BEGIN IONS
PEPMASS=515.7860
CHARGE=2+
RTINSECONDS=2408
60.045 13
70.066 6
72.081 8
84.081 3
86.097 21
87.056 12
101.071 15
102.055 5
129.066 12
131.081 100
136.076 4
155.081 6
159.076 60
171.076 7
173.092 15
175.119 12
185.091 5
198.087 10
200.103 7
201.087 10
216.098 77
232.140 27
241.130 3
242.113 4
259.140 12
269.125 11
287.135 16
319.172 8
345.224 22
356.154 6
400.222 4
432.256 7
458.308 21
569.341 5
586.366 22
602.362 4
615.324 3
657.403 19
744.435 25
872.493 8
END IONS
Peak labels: 175.119 -> y1 +R, 232.140 -> y2 +G, 345.224 -> y3 +L, 458.308 -> y4 +I, 586.366 -> y5 +Q, 657.403 -> y6 +A, 744.435 -> y7 +S, 872.493 -> y9 +GA, 159.076 -> b2 +SA, 216.098 -> b3 +G, 287.135 -> b4 +A, 569.341 -> y5-NH3, 198.087 -> b3-H2O, 269.125 -> b4-H2O, 356.154 -> b5-H2O, 60.045 -> a1, 131.081 -> a2, 259.140 -> a4, 129.066 -> internal AG, 200.103 -> internal AQ, 86.097 -> immonium L/I, 101.071 -> immonium Q
Rank 1: SAGASAQILGR
Confidence: almost certain
Modifications: none
Elemental formula: C42H75N15O15
Calculated mass: 1029.5567 Da
Bonds covered: 9 of 10
Organism: Fructobacillus tropaeoli
Observed mass: 1029.557 Da
Residues the ladder does not order: S1-A2

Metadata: Biological source: Fructobacillus tropaeoli. Sample details: strain: CRL 2034; material: cell-free extract; medium: MRSf; time: 24 h growth; extract: size-exclusion chromatography selenium peak fraction, trypsin digest. The enzyme used for digestion was trypsin. Instrument = Q Exactive HF; fragmentation = HCD.